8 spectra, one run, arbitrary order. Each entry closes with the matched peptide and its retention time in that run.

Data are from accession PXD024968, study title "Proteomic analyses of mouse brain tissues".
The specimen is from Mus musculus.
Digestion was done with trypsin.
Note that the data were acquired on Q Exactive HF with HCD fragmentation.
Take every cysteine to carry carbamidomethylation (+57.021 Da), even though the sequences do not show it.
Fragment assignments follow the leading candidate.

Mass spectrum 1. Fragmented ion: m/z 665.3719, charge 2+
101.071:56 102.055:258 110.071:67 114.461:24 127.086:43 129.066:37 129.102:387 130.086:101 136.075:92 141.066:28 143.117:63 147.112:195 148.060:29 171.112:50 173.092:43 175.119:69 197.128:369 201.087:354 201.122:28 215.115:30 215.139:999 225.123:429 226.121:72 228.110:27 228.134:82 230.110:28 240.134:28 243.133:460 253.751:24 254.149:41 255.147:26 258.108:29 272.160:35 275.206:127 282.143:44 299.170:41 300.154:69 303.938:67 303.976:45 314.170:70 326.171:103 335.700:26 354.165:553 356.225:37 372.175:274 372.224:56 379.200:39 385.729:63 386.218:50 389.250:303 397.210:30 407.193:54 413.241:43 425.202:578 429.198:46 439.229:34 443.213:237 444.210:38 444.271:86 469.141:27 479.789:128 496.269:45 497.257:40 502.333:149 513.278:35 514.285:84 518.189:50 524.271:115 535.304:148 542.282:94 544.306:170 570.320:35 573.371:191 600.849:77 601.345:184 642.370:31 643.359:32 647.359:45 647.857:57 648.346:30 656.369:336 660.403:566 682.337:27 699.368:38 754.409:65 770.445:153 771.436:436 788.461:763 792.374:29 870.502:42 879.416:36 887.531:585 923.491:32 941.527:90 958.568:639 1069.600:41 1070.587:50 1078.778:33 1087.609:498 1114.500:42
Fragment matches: 101.07: immonium Q, 102.06: a1, 129.10: y1-H2O, 130.09: y1-NH3, 143.12: internal AV-CO, 147.11: y1, 171.11: internal AV, 173.09: internal EA-CO, 201.09: internal EA, 215.14: a2, 225.12: b2-H2O, 228.13: internal VQ, 243.13: b2, 254.15: internal SAI-H2O, 272.16: internal SAI, 275.21: y2, 282.14: internal EAV-H2O, 299.17: internal AVQ, 300.15: internal EAV, 314.17: internal LEA, 354.17: b3-H2O, 372.18: b3, 372.22: y3-NH3, 385.73: y7-H2O(2+), 386.22: y7-NH3(2+), 389.25: y3, 413.24: internal LEAV, 425.20: b4-H2O, 443.21: b4, 444.27: y8(2+), 479.79: y9(2+), 502.33: y4, 514.29: a5, 524.27: b5-H2O, 535.30: y10-H2O(2+), 542.28: b5, 544.31: y10(2+), 573.37: y5, 600.85: y11(2+), 656.37: precursor-H2O(2+), 660.40: y6, 770.45: y7-H2O, 771.44: y7-NH3, 788.46: y7, 870.50: y8-NH3, 887.53: y8, 923.49: b9-H2O, 958.57: y9, 1069.60: y10-H2O, 1070.59: y10-NH3, 1087.61: y10
ID: ELEAVQSAINKK
How sure: almost certain
tR = 30.3 min

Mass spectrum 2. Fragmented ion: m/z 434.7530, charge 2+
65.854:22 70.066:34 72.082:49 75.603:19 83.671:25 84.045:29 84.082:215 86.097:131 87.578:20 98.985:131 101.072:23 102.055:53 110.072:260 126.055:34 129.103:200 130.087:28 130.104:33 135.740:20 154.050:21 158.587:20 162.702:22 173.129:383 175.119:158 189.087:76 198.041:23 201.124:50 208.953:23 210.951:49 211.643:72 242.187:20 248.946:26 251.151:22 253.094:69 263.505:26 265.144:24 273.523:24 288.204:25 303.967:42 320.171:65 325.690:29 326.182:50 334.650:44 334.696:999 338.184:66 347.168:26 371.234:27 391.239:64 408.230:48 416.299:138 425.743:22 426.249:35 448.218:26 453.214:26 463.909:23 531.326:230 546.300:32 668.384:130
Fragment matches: 84.08: immonium K-NH3, 86.10: immonium L/I, 110.07: immonium H, 173.13: a2, 175.12: y1, 201.12: b2, 242.19: internal KL, 251.15: internal LH, 253.09: internal HD, 288.20: y2, 320.17: b3-H2O, 325.69: y5-H2O(2+), 326.18: y5-NH3(2+), 334.70: y5(2+), 338.18: b3, 391.24: y6(2+), 416.30: y3, 453.21: b4, 531.33: y4, 668.38: y5
ID: SLHDKLR
How sure: almost certain
tR = 9.7 min

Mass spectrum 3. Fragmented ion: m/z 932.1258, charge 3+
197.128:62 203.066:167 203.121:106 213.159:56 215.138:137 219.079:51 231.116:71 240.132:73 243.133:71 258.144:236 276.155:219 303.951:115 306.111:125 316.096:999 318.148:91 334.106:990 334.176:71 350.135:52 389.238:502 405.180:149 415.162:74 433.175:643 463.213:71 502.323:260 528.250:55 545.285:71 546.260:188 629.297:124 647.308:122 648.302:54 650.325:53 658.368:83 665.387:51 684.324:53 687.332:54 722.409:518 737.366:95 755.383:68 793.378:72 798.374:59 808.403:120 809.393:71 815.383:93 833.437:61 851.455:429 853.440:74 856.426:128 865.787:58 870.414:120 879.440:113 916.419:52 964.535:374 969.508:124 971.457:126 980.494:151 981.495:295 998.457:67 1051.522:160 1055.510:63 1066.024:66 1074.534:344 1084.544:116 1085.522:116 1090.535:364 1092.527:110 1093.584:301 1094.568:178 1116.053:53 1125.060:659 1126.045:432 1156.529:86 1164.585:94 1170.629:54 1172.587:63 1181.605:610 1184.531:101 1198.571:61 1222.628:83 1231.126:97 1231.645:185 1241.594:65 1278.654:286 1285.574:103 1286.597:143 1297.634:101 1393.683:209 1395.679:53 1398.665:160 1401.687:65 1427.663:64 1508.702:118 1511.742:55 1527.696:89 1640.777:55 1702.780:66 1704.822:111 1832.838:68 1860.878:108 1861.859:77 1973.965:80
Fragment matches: 197.13: internal PV, 203.07: b2, 203.12: internal MV-CO, 213.16: internal VL, 215.14: internal LT, 219.08: internal SM, 231.12: internal MV, 243.13: internal EI, 258.14: y2-H2O, 276.16: y2, 306.11: a3, 316.10: b3-H2O, 318.15: internal SMV, 334.11: b3, 334.18: internal GYI, 350.14: internal EGY, 389.24: y3, 405.18: a4, 415.16: b4-H2O, 433.18: b4, 502.32: y4, 528.25: b5-H2O, 545.29: internal TWTR, 546.26: b5, 629.30: b6-H2O, 647.31: b6, 665.39: y5, 722.41: y6, 815.38: b7-H2O, 833.44: y7-H2O, 851.46: y7, 916.42: b8-H2O, 964.54: y8, 981.50: y18(2+), 1066.02: y19-NH3(2+), 1074.53: y19(2+), 1090.54: b9, 1093.58: y9, 1116.05: y20-H2O(2+), 1125.06: y20(2+), 1172.59: y21-H2O(2+), 1181.61: y21(2+), 1222.63: y22-NH3(2+), 1231.13: y22(2+), 1278.65: y12, 1393.68: y13, 1401.69: b12, 1508.70: y14, 1704.82: y16
ID: DSMVLTWTRPVDDGGAEIEGYILEK
How sure: almost certain
Likely co-fragmented peptide: EKLCYVALDFENEMATAASSSSLEK [z=3] - 737.37: y7, 808.40: y8, 879.44: y9, 980.49: y10, 1051.52: y11
tR = 81.5 min

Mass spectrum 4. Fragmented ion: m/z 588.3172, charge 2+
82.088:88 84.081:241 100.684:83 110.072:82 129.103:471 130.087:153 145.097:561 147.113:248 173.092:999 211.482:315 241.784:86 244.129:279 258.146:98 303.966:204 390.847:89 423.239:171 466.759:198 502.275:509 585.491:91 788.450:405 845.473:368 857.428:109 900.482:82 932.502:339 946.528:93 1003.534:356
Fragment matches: 84.08: immonium K-NH3, 129.10: y1-H2O, 130.09: y1-NH3, 145.10: a2, 147.11: y1, 173.09: b2, 244.13: b3, 258.15: y2-H2O, 423.24: y8(2+), 466.76: y9(2+), 502.28: y10(2+), 788.45: y7, 845.47: y8, 900.48: b10, 932.50: y9, 1003.53: y10
ID: TAASGPSSKLEK
How sure: almost certain
tR = 11.3 min

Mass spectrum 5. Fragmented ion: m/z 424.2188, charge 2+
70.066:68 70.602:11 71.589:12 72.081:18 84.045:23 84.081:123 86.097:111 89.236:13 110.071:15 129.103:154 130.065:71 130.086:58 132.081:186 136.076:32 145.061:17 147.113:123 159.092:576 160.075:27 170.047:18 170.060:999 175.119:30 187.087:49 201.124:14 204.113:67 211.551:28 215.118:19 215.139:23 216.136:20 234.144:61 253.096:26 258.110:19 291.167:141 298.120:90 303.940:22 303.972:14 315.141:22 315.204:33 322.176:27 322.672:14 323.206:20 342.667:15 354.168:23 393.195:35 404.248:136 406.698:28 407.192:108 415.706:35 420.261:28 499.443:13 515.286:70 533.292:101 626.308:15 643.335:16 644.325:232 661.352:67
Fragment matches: 84.05: immonium E-H2O, 84.08: immonium K-NH3, 86.10: immonium L/I, 129.10: y1-H2O, 130.09: y1-NH3, 145.06: internal GS, 147.11: y1, 159.09: immonium W, 216.14: y2-H2O, 234.14: y2, 291.17: y3, 298.12: b2-NH3, 315.14: b2, 322.18: y6-H2O(2+), 404.25: y4, 415.71: precursor-NH3(2+), 515.29: y5-H2O, 533.29: y5, 643.34: y6-H2O, 644.33: y6-NH3, 661.35: y6
ID: WQELGSK
How sure: almost certain
tR = 26.5 min

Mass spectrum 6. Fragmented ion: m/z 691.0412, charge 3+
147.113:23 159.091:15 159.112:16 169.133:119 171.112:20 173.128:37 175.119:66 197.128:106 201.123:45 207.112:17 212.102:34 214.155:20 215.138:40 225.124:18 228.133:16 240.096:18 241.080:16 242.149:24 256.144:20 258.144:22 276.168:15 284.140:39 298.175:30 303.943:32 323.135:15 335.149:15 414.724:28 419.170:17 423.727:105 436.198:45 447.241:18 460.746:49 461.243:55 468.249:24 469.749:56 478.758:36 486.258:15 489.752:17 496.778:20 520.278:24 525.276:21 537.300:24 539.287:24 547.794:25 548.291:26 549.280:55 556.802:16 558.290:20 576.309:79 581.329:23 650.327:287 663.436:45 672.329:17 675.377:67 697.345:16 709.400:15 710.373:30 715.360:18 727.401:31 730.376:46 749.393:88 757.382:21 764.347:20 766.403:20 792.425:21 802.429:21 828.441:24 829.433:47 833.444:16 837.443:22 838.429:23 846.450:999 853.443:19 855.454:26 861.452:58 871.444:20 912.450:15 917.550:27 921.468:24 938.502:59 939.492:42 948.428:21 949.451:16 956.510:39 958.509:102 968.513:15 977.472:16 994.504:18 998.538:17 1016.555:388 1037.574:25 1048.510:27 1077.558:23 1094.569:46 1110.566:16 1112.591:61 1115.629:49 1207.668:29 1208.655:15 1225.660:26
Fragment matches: 169.13: internal PV-CO, 171.11: internal GL, 173.13: internal TV-CO, 175.12: y1, 197.13: internal PV, 201.12: internal TV, 214.16: a2, 215.14: internal TL, 225.12: b2-NH3, 242.15: b2, 258.14: internal TVG, 298.18: internal PVT, 335.15: y2, 414.72: y7-H2O(2+), 419.17: y3-NH3, 423.73: y7(2+), 436.20: y3, 468.25: b4-NH3, 469.75: b8-H2O(2+), 478.76: b8(2+), 486.26: internal KDIE, 547.79: b10-H2O(2+), 548.29: b10-NH3(2+), 549.28: y4, 556.80: b10(2+), 581.33: b5-NH3, 650.33: y5, 710.37: b6-NH3, 727.40: b6, 749.39: y6, 828.44: y7-H2O, 829.43: y7-NH3, 837.44: b7-H2O, 838.43: b7-NH3, 846.45: y7, 855.45: b7, 938.50: b8-H2O, 956.51: b8, 998.54: y9-H2O, 1016.56: y9, 1037.57: b9-H2O, 1094.57: b10-H2O, 1112.59: b10, 1115.63: y10, 1207.67: b11-H2O, 1208.66: b11-NH3
ID: QLKDIEQTVGLPVTLTCR
How sure: highly likely
tR = 66.9 min

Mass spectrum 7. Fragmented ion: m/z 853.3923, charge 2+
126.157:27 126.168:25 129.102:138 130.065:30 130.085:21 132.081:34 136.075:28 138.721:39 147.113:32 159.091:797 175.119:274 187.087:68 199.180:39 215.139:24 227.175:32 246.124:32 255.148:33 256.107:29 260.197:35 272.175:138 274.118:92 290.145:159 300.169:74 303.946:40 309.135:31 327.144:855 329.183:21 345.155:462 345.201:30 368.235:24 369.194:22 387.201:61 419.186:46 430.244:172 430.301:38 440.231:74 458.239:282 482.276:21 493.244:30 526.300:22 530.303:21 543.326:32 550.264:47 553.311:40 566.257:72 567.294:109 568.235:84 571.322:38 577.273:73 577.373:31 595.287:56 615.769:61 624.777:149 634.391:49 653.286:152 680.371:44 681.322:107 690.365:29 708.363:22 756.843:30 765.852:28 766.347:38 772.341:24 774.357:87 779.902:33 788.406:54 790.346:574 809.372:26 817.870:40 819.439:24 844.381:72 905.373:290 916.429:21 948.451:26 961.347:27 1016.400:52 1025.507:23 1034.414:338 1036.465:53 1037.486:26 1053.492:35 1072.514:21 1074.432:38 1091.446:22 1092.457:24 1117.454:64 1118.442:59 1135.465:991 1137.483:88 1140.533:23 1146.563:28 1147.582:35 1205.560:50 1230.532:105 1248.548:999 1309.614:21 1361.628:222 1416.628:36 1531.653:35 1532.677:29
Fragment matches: 159.09: immonium W, 175.12: y1, 199.18: internal IL-CO, 215.14: internal LT, 227.18: internal IL, 246.12: internal SW-CO, 256.11: internal SW-H2O, 272.18: internal WI-CO, 274.12: internal SW, 290.15: y2, 300.17: internal WI, 327.14: b3-H2O, 345.16: b3, 369.19: internal SWI-H2O, 387.20: internal SWI, 419.19: y3, 430.24: a4, 440.23: b4-H2O, 458.24: b4, 543.33: a5, 553.31: b5-H2O, 566.26: y4, 568.24: y9(2+), 571.32: b5, 615.77: y10-H2O(2+), 624.78: y10(2+), 653.29: y5, 681.32: y11(2+), 765.85: y12-NH3(2+), 766.35: y12-NH3(2+) iso1, 772.34: y6-H2O, 774.36: y12(2+), 790.35: y6, 817.87: y13(2+), 844.38: precursor-H2O(2+), 905.37: y7, 916.43: b8, 1016.40: y8-H2O, 1025.51: a9, 1034.41: y8, 1053.49: b9, 1117.45: y9-H2O, 1118.44: y9-NH3, 1135.47: y9, 1140.53: b10, 1230.53: y10-H2O, 1248.55: y10, 1361.63: y11, 1416.63: b12, 1531.65: b13
ID: ASWILTEDHSFEDR
How sure: almost certain
tR = 56.0 min

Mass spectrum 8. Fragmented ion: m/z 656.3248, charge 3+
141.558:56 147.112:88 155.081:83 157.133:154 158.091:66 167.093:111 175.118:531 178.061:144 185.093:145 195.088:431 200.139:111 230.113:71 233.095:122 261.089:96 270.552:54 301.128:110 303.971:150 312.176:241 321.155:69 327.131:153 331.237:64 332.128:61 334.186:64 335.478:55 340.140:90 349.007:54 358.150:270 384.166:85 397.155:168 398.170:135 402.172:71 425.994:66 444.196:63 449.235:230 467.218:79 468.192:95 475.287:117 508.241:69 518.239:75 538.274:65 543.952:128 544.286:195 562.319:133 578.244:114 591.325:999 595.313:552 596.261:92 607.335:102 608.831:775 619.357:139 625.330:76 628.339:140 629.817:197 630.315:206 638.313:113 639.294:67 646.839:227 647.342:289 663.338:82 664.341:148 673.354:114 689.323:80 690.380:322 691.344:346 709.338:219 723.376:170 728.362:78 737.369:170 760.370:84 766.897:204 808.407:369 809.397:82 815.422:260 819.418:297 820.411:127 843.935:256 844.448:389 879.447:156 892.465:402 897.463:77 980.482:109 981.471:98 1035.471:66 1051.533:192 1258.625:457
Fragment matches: 158.09: y1-NH3, 167.09: a2, 175.12: y1, 195.09: b2, 312.18: y2, 327.13: internal PDN, 340.14: b3-H2O, 358.15: b3, 449.24: y3, 518.24: b9(2+), 562.32: y4, 578.24: b5-H2O, 596.26: b5, 629.82: y10(2+), 630.32: y10(2+) iso1, 639.29: b11(2+), 673.35: y5-NH3, 690.38: y5, 709.34: b6, 728.36: y12-NH3(2+), 819.42: y6, 1035.47: b9, 1258.63: y10
ID: GHYHTIPDNLEQLHHR
How sure: almost certain
tR = 24.7 min